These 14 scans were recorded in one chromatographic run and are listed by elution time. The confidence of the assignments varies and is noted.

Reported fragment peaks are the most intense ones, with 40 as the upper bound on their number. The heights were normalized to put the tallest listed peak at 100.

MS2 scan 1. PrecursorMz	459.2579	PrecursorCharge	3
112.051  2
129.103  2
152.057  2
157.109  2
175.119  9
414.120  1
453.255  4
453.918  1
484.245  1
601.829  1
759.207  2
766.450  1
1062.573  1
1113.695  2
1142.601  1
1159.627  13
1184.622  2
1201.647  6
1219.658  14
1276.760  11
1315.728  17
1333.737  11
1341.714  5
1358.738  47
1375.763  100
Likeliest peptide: RRMGPPVGGHRR
How sure: 0.90
Fragment assignments: 175.119 y1; 1219.658 y11; 157.109 b2(2+); 1201.647 b11; 601.829 y11-17(2+); 484.245 b4-17; 1184.622 b11-17; 453.255 prec-18(3+); 1375.763 prec

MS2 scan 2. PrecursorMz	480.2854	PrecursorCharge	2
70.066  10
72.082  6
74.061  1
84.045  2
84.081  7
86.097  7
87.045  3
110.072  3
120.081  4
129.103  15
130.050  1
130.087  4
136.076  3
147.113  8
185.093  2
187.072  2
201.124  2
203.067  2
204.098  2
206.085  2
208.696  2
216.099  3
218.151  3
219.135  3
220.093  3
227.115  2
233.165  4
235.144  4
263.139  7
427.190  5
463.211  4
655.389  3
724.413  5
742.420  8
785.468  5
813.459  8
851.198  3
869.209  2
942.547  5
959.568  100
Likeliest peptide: SRIALNSAK
How sure: 0.90
Fragment assignments: 147.113 y1; 218.151 y2; 655.389 b6; 742.420 b7; 813.459 b8; 129.103 y1-18; 130.087 y1-17; 201.124 y2-17; 227.115 b2-17; 724.413 b7-18; 785.468 a8; 959.568 prec; 84.081 immonium K-17; 86.097 immonium L/I

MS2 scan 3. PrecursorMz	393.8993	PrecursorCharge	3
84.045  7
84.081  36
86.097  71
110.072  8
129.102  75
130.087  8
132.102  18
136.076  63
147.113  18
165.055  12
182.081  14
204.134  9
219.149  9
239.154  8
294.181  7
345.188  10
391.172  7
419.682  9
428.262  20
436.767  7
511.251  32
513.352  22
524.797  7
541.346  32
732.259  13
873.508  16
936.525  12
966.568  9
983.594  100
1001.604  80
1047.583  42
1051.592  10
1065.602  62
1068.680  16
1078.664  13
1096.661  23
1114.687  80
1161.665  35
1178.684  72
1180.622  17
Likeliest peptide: SRIALKSGYGK
How sure: 0.99
Fragment assignments: 147.113 y1; 204.134 y2; 511.251 y5; 428.262 b4; 541.346 b5; 129.102 y1-18; 130.087 y1-17; 513.352 a5; 84.081 immonium K-17; 86.097 immonium L/I; 136.076 immonium Y

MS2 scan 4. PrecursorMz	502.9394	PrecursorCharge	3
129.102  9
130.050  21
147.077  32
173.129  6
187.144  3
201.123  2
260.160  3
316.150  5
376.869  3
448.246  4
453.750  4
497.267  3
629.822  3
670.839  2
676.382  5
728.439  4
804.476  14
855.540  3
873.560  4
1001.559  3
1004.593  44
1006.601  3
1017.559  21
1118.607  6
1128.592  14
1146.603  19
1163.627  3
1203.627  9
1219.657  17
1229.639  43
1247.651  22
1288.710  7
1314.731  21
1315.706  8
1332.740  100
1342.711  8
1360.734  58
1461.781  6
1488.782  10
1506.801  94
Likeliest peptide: RRYLENGKETLQ
How sure: 0.90
Fragment assignments: 147.077 y1; 260.160 y2; 1017.559 b8; 1146.603 b9; 1247.651 b10; 1360.734 b11; 130.050 y1-17; 1128.592 b9-18; 1229.639 b10-18; 1118.607 a9; 1219.657 a10; 1332.740 a11; 497.267 prec-17(3+); 1506.801 prec

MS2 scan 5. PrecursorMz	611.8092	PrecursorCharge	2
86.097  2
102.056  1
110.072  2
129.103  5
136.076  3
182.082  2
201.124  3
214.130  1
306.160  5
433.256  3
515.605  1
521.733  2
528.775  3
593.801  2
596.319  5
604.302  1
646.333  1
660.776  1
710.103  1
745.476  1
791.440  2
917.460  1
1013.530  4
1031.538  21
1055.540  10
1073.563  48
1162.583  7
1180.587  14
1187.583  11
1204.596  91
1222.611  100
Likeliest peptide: GRFGVERDRM
How sure: 0.90
Fragment assignments: 306.160 y2; 214.130 b2; 646.333 b6; 917.460 b8; 1073.563 b9; 528.775 b9-17(2+); 1222.611 prec; 102.056 immonium E

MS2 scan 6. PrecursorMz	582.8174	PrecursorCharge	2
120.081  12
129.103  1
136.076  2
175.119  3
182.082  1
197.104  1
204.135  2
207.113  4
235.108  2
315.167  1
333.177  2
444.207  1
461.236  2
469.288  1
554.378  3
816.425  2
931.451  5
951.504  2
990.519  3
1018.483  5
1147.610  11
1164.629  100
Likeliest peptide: GRAKYWVER
How sure: 0.90
Fragment assignments: 175.119 y1; 951.504 y7; 990.519 b8; 197.104 b2-17; 1164.629 prec; 136.076 immonium Y
Looks chimeric with: FSDNQLQEGK [z=2] - 204.135 y2; 235.108 b2; 333.177 y3; 461.236 y4; 816.425 y7; 931.451 y8; 1018.483 y9

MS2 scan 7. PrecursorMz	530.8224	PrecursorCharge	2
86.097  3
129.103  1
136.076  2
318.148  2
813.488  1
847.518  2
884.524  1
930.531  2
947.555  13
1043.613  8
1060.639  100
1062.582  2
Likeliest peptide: GRFGRKGVAI
How sure: 0.60
Alternative assignments: anything else 0.40
Fragment assignments: 847.518 y8; 1060.639 prec; 86.097 immonium L/I

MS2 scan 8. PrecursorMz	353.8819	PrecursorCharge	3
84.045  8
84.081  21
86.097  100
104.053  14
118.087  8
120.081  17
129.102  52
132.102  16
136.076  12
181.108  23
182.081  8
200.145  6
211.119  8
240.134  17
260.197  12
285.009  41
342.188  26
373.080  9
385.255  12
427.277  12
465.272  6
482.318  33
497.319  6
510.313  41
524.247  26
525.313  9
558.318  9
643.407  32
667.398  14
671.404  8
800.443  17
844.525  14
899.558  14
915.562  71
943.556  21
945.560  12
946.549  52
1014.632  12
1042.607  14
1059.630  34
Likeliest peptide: ARKAMIEKL
How sure: 0.99
Fragment assignments: 132.102 y1; 260.197 y2; 427.277 b4; 558.318 b5; 671.404 b6; 800.443 b7; 211.119 b2-17; 643.407 a6; 1059.630 prec; 84.045 immonium E-18; 84.081 immonium K-17; 86.097 immonium L/I; 104.053 immonium M

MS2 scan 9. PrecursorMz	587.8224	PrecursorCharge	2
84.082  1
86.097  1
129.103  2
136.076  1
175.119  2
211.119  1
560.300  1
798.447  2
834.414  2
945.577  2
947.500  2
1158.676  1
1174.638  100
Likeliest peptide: ARISQLEMAR
How sure: 0.90
Fragment assignments: 175.119 y1; 834.414 y7; 947.500 y8; 798.447 b7; 211.119 b2-17; 1174.638 prec; 86.097 immonium L/I

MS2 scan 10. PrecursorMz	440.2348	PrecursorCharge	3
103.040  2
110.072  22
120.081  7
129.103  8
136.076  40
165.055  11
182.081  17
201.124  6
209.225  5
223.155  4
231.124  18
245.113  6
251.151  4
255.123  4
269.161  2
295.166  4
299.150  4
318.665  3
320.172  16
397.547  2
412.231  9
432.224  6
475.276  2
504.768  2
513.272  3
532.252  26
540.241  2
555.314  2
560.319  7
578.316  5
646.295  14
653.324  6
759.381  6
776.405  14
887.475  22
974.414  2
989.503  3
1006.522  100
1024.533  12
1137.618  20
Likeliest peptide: RYPDNLKHLY
How sure: 0.99
Fragment assignments: 182.081 y1; 295.166 y2; 432.224 y3; 560.319 y4; 320.172 b2; 532.252 b4; 646.295 b5; 759.381 b6; 887.475 b7; 1024.533 b8; 1137.618 b9; 1006.522 b8-18; 223.155 int HL-28; 251.151 int HL; 110.072 immonium H; 136.076 immonium Y

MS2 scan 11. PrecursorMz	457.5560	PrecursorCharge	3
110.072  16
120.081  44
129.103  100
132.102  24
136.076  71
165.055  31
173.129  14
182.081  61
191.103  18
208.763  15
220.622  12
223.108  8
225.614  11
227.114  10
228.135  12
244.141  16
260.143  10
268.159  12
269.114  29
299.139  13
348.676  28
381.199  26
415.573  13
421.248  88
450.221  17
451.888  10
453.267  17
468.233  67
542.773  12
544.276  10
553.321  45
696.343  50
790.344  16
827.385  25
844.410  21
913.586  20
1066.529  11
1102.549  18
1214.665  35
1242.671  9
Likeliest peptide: SRHSLDMKFSY
How sure: 0.99
Fragment assignments: 182.081 y1; 269.114 y2; 544.276 y4; 790.344 y6; 244.141 b2; 381.199 b3; 191.103 b3(2+); 468.233 b4; 696.343 b6; 348.676 b6(2+); 827.385 b7; 1102.549 b9; 227.114 b2-17; 450.221 b4-18; 225.614 b4-18(2+); 542.773 b9-18(2+); 260.143 int MK; 110.072 immonium H; 120.081 immonium F; 136.076 immonium Y

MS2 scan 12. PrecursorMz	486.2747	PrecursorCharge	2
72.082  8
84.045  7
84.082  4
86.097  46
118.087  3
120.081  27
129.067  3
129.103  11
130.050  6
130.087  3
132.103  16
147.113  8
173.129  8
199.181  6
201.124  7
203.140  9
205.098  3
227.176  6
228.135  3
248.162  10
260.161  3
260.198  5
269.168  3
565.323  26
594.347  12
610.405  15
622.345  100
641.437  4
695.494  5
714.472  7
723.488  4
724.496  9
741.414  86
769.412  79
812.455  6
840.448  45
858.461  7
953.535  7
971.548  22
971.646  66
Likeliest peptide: TRIGHGFAL
How sure: 0.99
Fragment assignments: 132.103 y1; 203.140 y2; 565.323 b5; 622.345 b6; 769.412 b7; 840.448 b8; 594.347 a6; 741.414 a7; 812.455 a8; 971.548 prec; 205.098 int GF; 86.097 immonium L/I; 120.081 immonium F

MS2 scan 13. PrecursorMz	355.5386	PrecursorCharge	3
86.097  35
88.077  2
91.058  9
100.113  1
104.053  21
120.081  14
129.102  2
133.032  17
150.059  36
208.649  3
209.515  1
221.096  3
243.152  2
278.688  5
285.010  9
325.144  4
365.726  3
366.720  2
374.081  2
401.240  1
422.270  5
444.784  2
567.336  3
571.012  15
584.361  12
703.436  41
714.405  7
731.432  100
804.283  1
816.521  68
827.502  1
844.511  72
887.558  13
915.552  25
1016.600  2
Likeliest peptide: RRATVFLAM
How sure: 0.99
Fragment assignments: 150.059 y1; 221.096 y2; 243.152 b4(2+); 584.361 b5; 731.432 b6; 844.511 b7; 915.552 b8; 567.336 b5-17; 714.405 b6-17; 703.436 a6; 816.521 a7; 887.558 a8; 86.097 immonium L/I; 104.053 immonium M; 120.081 immonium F

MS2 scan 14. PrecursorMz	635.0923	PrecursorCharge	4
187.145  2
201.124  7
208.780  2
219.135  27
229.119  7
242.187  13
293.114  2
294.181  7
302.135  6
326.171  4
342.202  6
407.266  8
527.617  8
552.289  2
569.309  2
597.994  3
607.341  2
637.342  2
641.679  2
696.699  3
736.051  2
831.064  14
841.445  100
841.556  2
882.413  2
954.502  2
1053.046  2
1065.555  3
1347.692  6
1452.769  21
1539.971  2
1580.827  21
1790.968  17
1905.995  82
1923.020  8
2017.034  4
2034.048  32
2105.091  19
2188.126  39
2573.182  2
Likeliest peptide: RRHLYDPKLGTDQPLDQATISL
How sure: 0.90
Fragment assignments: 219.135 y2; 841.445 b6; 1452.769 b12; 1580.827 b13; 527.617 b13(3+); 1790.968 b15; 1905.995 b16; 2034.048 b17; 2105.091 b18; 1053.046 b18(2+); 736.051 b19(3+); 201.124 y2-18; 2017.034 b17-17; 2188.126 b19-18; 229.119 int LD; 242.187 int KL; 326.171 int PLD

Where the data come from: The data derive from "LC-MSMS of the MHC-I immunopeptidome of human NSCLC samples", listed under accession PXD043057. The sample was sourced from Homo sapiens. Conditions of this sample: material: lung tumor tissue; clinical group: non-small cell lung carcinoma; extract: MHC class I immunoprecipitation (W6/32), eluted peptides. No protease step here; the peptides were measured undigested. MS used: orbitrap.